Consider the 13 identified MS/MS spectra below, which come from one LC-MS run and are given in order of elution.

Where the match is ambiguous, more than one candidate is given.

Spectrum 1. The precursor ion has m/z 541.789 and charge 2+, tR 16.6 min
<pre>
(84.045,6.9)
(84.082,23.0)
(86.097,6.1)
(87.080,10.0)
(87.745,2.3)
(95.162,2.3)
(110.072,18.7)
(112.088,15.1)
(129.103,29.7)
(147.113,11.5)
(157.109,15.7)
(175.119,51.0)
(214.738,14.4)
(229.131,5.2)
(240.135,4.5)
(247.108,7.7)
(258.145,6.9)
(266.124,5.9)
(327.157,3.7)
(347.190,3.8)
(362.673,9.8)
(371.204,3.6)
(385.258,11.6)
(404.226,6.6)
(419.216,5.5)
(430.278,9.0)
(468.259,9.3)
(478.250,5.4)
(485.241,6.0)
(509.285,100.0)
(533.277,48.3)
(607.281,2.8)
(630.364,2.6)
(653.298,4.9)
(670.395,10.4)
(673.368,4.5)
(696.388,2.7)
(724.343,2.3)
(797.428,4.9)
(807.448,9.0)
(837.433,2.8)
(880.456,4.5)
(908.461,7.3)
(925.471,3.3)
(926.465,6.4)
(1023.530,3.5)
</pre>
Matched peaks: 175.12 (y1); 430.28 (y4); 696.39 (y6); 797.43 (y7); 926.47 (y8); 653.30 (b5); 327.16 (b5^2); 724.34 (b6); 362.67 (b6^2); 837.43 (b7); 419.22 (b7^2); 908.46 (b8); 157.11 (y1-H2O); 229.13 (y2-NH3); 533.28 (parent-NH3^2); 84.05 (immonium E-H2O); 86.10 (immonium L/I); 110.07 (immonium H); 112.09 (immonium R-NH3)
Top hit: RETHEALAR [99%]

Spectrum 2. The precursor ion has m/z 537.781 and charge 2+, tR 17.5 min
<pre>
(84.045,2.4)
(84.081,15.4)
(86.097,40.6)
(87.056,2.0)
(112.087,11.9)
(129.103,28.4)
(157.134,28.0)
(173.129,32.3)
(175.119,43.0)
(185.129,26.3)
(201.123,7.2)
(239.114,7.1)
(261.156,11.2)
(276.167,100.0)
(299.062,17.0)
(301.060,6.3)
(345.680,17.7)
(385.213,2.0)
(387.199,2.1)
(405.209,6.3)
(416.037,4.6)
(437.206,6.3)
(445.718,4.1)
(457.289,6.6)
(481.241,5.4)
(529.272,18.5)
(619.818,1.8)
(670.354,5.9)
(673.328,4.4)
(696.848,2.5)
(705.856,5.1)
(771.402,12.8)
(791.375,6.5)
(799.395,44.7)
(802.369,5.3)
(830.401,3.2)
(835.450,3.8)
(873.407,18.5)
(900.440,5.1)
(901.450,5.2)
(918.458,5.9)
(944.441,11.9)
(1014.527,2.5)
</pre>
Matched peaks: 175.12 (y1); 276.17 (y2); 405.21 (y3); 345.68 (y5^2); 445.72 (y7^2); 481.24 (y8^2); 185.13 (b2); 385.21 (b4); 670.35 (b6); 799.40 (b7); 900.44 (b8); 387.20 (y3-H2O); 673.33 (y5-NH3); 802.37 (y6-NH3); 873.41 (y7-NH3); 437.21 (y7-NH3^2); 944.44 (y8-NH3); 157.13 (a2); 771.40 (a7); 529.27 (parent-NH3^2); 84.05 (immonium E-H2O); 86.10 (immonium L/I); 112.09 (immonium R-NH3); 901.45 (b8 iso1)
Top hit: LAAEREETR [99%]

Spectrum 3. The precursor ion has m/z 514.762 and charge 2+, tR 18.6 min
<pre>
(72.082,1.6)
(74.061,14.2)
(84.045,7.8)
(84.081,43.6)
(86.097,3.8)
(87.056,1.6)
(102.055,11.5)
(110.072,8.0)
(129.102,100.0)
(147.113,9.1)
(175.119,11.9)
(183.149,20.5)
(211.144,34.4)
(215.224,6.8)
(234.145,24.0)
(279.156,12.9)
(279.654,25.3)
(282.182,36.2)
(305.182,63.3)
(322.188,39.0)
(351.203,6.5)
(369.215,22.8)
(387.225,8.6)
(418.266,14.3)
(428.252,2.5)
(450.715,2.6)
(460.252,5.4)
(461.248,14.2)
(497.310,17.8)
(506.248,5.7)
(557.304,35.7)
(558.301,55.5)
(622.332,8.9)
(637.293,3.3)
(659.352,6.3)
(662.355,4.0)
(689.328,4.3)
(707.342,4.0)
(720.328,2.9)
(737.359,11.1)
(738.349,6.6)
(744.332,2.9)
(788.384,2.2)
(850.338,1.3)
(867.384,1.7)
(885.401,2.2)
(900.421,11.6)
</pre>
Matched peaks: 175.12 (y1); 322.19 (y2); 622.33 (y5); 737.36 (y6); 900.42 (y7); 450.72 (y7^2); 707.34 (b6); 720.33 (y6-NH3); 689.33 (b6-H2O); 506.25 (parent-NH3^2); 84.08 (immonium K-NH3)
Top hit: KYDGKDFR [90%]

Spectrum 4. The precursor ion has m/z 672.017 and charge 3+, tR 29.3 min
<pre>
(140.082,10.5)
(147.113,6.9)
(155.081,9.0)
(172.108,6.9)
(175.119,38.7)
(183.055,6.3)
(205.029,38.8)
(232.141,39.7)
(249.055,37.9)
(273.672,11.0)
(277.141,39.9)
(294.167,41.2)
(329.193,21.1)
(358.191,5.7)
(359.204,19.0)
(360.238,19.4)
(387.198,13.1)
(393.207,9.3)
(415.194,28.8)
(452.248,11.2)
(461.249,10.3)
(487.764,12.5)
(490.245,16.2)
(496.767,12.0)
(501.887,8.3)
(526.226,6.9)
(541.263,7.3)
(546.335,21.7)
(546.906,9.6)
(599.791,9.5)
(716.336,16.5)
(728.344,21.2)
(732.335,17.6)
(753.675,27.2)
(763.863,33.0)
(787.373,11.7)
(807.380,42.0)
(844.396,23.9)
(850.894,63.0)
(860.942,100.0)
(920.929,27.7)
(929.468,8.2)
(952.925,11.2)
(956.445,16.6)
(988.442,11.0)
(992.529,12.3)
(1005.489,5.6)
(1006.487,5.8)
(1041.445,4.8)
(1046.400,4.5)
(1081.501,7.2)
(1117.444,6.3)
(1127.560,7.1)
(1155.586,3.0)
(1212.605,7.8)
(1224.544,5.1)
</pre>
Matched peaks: 175.12 (y1); 232.14 (y2); 329.19 (y3); 860.94 (y17^2); 294.17 (b2); 461.25 (b9^2); 992.53 (b10); 496.77 (b10^2); 1155.59 (b11); 1212.61 (b12); 393.21 (y7-NH3^2); 1005.49 (y9-NH3); 277.14 (b2-NH3); 452.25 (b9-H2O^2); 487.76 (b10-H2O^2); 1006.49 (y9-NH3 iso1)
Top hit: HRPLSVGSSAYGPGYRPGR [90%]

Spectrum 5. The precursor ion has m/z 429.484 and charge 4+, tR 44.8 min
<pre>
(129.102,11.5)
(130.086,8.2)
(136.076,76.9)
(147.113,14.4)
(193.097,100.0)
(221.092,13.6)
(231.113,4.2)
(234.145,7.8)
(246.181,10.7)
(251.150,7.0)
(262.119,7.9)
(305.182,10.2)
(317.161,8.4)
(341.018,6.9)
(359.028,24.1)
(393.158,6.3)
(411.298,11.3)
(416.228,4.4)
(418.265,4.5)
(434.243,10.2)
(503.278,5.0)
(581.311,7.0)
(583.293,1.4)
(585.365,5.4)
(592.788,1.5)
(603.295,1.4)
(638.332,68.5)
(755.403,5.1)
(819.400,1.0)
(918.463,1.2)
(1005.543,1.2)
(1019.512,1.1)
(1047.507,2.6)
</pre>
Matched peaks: 147.11 (y1); 234.15 (y2); 305.18 (y3); 418.27 (y4); 251.15 (b2); 1005.54 (b9); 503.28 (b9^2); 129.10 (y1-H2O); 130.09 (y1-NH3); 136.08 (immonium Y)
Top hit: IHDLALRADYEIASK [90%]

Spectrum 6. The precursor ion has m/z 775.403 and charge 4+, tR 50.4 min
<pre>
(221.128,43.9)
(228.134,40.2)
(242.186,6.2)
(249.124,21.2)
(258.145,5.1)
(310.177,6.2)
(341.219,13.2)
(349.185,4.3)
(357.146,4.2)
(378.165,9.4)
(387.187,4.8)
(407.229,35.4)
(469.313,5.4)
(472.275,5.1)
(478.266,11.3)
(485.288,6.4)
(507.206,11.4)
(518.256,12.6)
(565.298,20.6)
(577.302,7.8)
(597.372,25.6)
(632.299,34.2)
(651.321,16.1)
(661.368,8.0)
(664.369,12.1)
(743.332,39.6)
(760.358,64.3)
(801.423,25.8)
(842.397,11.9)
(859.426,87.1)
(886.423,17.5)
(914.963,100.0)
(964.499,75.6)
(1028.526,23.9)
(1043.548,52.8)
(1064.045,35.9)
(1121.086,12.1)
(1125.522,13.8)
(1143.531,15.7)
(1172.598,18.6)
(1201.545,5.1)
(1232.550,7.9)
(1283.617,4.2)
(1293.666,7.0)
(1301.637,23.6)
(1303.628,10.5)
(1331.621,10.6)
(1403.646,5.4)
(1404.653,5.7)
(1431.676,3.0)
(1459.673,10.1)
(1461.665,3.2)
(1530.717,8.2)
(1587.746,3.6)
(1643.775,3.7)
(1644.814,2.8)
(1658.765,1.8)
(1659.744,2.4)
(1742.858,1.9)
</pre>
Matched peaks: 518.26 (y4); 632.30 (y5); 760.36 (y6); 859.43 (y7); 1043.55 (y9); 228.13 (b2); 341.22 (b3); 469.31 (b4); 597.37 (b5); 914.96 (b17^2); 964.50 (b18^2); 1028.53 (b19^2); 1064.05 (b20^2); 258.15 (y2-H2O); 387.19 (y3-NH3); 743.33 (y6-NH3); 842.40 (y7-NH3); 577.30 (y10-H2O^2); 242.19 (int IK)
Top hit: INIKQPYSESVRPSGDGVQALVQNNQEK [90%]
Probable second peptide in the scan: TFEELEHVSAPYK (2+, m/z 775.38): 249.12 (b2); 310.18 (y2); 378.17 (b3); 407.23 (y3); 478.27 (y4); 507.21 (b4); 565.30 (y5); 664.37 (y6); 801.42 (y7); 1143.53 (b10); 1172.60 (y10); 1301.64 (y11); 1403.65 (b12)

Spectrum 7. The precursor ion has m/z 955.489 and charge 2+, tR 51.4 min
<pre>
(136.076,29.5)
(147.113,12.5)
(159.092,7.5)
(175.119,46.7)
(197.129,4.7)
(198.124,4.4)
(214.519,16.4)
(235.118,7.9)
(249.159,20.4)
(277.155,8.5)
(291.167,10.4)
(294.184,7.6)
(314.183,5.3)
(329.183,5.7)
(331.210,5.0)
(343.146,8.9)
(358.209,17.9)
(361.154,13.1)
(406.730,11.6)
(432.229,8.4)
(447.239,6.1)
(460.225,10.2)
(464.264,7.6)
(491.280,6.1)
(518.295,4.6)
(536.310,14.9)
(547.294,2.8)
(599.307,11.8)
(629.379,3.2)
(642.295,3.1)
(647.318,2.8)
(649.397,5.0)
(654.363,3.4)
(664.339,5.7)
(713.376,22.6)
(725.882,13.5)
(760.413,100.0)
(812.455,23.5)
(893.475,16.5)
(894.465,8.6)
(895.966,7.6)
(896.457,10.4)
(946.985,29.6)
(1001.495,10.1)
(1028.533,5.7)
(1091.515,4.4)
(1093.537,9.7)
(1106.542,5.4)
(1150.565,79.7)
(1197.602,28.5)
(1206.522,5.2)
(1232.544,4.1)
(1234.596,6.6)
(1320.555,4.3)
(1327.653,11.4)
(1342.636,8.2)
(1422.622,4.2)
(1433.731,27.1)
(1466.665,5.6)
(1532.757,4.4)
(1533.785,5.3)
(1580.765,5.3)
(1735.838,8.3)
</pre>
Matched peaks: 175.12 (y1); 331.21 (y3); 629.38 (y6); 760.41 (y7); 1197.60 (y11); 599.31 (y11^2); 725.88 (y13^2); 361.15 (b4); 460.23 (b5); 713.38 (b7); 1150.57 (b11); 314.18 (y3-NH3); 1433.73 (y13-NH3); 343.15 (b4-H2O); 432.23 (a5); 946.99 (parent-NH3^2); 197.13 (int VP); 329.18 (int GTAV)
Top hit: MGTAVPRPPQDMGQLGVR [90%]

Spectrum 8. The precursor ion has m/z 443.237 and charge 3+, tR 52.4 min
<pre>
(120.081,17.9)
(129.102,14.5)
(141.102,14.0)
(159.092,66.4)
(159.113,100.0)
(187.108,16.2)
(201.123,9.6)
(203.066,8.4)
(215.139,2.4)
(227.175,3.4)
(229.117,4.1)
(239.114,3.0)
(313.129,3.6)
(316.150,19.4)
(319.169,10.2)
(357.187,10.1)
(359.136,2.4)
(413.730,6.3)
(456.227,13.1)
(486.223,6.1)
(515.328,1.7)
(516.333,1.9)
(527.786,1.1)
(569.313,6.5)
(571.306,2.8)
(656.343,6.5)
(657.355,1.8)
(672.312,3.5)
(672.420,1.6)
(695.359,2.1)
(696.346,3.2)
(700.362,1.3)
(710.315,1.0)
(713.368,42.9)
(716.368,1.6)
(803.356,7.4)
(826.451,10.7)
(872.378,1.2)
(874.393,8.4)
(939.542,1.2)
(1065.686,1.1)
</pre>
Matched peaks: 319.17 (y3); 456.23 (y4); 569.31 (y5); 656.34 (y6); 713.37 (y7); 357.19 (y7^2); 826.45 (y8); 413.73 (y8^2); 939.54 (y9); 527.79 (y10^2); 571.31 (y11^2); 187.11 (b2); 695.36 (y7-H2O); 696.35 (y7-NH3); 159.11 (a2); 201.12 (int SL); 203.07 (int SD); 227.18 (int LI); 229.12 (int DL); 316.15 (int SDL)
Top hit: SVSDLIGSLHSGR [99%]
Probable second peptide in the scan: DGWPAMCIHGDK (3+, m/z 443.86): 359.14 (b3); 672.31 (y6); 803.36 (y7); 874.39 (y8)

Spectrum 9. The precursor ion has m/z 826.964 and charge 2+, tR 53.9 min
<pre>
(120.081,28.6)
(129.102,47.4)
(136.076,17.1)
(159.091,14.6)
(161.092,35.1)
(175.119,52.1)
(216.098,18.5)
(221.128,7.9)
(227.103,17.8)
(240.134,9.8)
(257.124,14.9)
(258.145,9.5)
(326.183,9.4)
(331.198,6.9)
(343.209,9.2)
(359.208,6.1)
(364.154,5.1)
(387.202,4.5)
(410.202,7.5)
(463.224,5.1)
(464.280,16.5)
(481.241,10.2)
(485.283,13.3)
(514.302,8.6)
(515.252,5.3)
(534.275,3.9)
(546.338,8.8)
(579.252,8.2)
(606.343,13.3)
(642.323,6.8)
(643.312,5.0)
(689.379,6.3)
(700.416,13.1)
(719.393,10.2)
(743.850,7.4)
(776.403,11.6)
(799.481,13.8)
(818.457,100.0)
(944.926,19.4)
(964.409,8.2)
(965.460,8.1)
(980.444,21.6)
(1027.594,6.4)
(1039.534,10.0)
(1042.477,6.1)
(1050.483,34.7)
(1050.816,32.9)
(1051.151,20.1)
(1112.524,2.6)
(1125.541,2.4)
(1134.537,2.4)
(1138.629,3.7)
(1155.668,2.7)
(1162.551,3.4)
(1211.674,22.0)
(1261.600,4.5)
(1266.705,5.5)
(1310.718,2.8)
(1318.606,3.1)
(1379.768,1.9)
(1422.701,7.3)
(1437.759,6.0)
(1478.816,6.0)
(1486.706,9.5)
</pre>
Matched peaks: 175.12 (y1); 343.21 (y3); 700.42 (y6); 464.28 (y8^2); 1155.67 (y10); 257.12 (b3); 1310.72 (b13); 1478.82 (b15); 326.18 (y3-NH3); 1138.63 (y10-NH3); 1266.71 (y12-NH3); 1379.77 (y13-NH3); 410.20 (b5-NH3); 481.24 (b6-NH3); 818.46 (parent-NH3^2); 120.08 (immonium F)
Top hit: QGALGAVEARPFLPAR [90%]

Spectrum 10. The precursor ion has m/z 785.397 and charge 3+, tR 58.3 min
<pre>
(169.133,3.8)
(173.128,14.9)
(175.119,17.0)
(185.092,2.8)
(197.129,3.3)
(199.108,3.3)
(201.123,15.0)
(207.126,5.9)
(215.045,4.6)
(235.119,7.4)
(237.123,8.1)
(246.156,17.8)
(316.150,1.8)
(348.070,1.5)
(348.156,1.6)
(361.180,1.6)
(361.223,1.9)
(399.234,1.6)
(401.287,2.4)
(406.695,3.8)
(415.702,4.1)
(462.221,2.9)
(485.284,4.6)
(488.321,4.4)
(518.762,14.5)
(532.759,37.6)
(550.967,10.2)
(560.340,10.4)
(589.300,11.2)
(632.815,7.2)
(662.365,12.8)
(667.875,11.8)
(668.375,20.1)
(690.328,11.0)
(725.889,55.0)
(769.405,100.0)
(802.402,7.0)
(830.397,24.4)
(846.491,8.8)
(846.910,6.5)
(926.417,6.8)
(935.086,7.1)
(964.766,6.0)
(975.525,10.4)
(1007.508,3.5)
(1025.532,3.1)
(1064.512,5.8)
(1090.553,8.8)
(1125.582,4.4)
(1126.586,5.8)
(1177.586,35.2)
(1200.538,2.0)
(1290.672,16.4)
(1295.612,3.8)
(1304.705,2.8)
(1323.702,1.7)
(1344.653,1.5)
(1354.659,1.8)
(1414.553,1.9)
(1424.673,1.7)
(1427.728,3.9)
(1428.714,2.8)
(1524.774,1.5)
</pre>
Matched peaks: 175.12 (y1); 361.22 (y3); 662.37 (y6); 846.49 (y8); 975.53 (y9); 1090.55 (y10); 1290.67 (y12); 1427.73 (y13); 1524.77 (y14); 399.23 (b3); 830.40 (b7); 415.70 (b7^2); 1064.51 (b9); 532.76 (b9^2); 1177.59 (b10); 589.30 (b10^2); 632.82 (b11^2); 690.33 (b12^2); 846.91 (b15^2); 406.70 (b7-H2O^2); 802.40 (a7); 316.15 (int LSD)
Top hit: RELSENTPHLSDEALMGLSVR [99%]

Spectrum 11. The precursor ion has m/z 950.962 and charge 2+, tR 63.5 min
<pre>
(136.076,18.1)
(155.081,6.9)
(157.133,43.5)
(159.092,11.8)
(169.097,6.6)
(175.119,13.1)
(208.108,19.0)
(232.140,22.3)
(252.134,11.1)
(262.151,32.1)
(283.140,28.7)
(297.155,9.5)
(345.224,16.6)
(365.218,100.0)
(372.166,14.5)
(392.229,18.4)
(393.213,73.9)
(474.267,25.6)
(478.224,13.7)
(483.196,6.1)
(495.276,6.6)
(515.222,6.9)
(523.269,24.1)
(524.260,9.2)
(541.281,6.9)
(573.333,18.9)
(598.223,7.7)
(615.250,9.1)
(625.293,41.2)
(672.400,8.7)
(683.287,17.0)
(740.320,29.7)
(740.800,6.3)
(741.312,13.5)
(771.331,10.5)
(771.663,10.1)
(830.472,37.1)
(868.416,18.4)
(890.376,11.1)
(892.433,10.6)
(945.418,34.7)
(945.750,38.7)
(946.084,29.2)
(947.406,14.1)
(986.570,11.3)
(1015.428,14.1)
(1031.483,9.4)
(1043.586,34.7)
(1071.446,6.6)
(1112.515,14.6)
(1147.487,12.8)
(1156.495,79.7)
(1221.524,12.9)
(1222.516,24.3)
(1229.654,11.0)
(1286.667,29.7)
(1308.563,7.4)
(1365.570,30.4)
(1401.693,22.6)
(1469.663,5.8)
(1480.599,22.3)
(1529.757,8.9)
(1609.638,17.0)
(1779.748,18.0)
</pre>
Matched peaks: 175.12 (y1); 232.14 (y2); 345.22 (y3); 474.27 (y4); 573.33 (y5); 672.40 (y6); 830.47 (y8); 986.57 (y10); 1043.59 (y11); 1229.65 (y13); 1286.67 (y14); 1401.69 (y15); 1529.76 (y16); 372.17 (b3); 615.25 (b5); 1071.45 (b11); 483.20 (b4-NH3); 598.22 (b5-NH3); 159.09 (immonium W)
Top hit: WGQQDGGEGGVGTVVELGR [99%]
Probable second peptide in the scan: QPAIMPGQSYGLEDGSCSYKDFSESR (3+, m/z 951.42): 262.15 (y2); 297.16 (b3); 478.22 (y4); 541.28 (b5); 625.29 (y5); 740.32 (y6); 868.42 (y7); 1031.48 (y8); 1221.52 (y10); 1365.57 (y12); 1480.60 (y13); 1609.64 (y14); 1779.75 (y16)

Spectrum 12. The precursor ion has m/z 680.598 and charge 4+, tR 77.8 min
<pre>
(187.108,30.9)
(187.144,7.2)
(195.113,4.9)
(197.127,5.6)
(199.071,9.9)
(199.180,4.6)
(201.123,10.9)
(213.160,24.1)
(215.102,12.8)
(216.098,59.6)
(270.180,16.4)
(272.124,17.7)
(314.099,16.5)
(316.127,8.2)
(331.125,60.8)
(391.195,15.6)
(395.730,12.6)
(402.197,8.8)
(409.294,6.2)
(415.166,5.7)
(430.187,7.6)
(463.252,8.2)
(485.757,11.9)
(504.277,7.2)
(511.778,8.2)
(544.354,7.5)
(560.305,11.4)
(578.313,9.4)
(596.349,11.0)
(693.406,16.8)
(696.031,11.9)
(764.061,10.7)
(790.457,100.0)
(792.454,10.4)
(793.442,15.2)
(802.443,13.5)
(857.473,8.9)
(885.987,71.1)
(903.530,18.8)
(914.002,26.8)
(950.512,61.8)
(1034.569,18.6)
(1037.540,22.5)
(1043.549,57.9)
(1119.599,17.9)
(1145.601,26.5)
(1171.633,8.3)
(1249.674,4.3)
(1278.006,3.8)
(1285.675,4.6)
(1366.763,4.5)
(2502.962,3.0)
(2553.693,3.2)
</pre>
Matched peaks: 544.35 (y4); 802.44 (y6); 857.47 (y14^2); 885.99 (y15^2); 950.51 (y16^2); 1043.55 (y17^2); 696.03 (y17^3); 1145.60 (y19^2); 764.06 (y19^3); 216.10 (b2); 331.13 (b3); 430.19 (b4); 199.07 (b2-NH3); 314.10 (b3-NH3); 402.20 (a4); 187.11 (int SV); 201.12 (int LS); 215.10 (int DV); 272.12 (int DVG); 316.13 (int WE)
Top hit: SQDVGFWEGEVVRELSVEEQIKR [90%]
Probable second peptide in the scan: LVGLDGTVIHMLPPPPVQR (3+, m/z 680.39): 213.16 (b2); 270.18 (b3); 596.35 (y5); 693.41 (y6); 790.46 (y7); 1171.63 (y10)

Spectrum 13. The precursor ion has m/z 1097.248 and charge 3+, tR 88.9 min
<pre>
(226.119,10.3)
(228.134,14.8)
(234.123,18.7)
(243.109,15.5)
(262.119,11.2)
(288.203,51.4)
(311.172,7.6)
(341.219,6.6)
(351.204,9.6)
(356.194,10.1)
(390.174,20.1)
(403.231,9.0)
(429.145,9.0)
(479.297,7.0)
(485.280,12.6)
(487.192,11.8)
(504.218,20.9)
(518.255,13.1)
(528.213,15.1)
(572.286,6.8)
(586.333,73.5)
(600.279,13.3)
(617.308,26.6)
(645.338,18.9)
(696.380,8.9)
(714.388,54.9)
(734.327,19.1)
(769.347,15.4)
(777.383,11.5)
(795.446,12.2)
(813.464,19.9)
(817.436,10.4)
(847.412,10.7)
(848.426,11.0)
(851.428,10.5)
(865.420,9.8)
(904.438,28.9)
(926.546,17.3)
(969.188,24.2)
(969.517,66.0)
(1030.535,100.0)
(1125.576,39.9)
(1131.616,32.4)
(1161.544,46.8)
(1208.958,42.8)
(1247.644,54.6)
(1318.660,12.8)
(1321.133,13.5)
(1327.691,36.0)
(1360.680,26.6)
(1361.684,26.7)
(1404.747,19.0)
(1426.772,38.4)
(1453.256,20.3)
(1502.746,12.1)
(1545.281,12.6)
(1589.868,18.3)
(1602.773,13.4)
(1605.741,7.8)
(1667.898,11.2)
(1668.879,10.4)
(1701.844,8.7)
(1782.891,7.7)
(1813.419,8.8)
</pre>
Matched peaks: 288.20 (y2); 403.23 (y3); 518.26 (y4); 734.33 (y6); 847.41 (y7); 904.44 (y8); 1161.54 (y10); 1360.68 (y12); 1602.77 (y14); 1701.84 (y15); 851.43 (y15^2); 1404.75 (y27^2); 1453.26 (y28^2); 1545.28 (y30^2); 1782.89 (y16-H2O); 1030.54 (b11-H2O); 1361.68 (y12 iso1)
Top hit: SLPSPSSAHLAALSVAVVELAKEQGITDDDLR [90%]

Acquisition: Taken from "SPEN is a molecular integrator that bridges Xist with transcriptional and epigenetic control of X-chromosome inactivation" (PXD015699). Material from Mus musculus was analysed. Conditions of this sample: material: nuclear extract; extract: GFP-trap immunoprecipitate. Cleaved with trypsin. Instrument: Q Exactive HF-X; fragmentation: HCD.